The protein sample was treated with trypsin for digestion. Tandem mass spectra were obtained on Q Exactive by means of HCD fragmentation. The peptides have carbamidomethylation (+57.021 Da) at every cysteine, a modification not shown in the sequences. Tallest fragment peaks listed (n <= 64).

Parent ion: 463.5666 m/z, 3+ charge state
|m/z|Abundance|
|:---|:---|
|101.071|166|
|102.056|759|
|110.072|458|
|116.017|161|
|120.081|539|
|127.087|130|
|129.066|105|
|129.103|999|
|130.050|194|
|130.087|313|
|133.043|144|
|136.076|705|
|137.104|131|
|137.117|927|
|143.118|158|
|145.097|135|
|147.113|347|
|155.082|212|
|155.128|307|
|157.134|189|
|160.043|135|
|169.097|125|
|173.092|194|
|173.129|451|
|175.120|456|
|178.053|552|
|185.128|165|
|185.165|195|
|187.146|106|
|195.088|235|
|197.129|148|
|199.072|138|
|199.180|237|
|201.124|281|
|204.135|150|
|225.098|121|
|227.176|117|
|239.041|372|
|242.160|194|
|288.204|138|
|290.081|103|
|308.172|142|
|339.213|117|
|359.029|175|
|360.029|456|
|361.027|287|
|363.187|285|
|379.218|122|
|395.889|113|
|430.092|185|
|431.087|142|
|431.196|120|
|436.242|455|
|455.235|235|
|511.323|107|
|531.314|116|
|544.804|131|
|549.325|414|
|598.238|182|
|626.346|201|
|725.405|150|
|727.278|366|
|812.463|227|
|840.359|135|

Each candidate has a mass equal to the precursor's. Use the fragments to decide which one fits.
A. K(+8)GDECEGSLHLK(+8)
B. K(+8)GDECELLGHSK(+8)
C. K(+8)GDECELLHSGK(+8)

Best fit: B

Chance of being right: 99%
Explained peaks: 137.117 = y1-H2O | 102.056 = immonium E | 110.072 = immonium H | 436.242 = y4 | 549.325 = y5 | 727.278 = b6 | 155.128 = y1 | 242.160 = y2 | 598.238 = b5 | 133.043 = immonium C(cam) | 840.359 = b7 | 379.218 = y3 | 531.314 = y5-H2O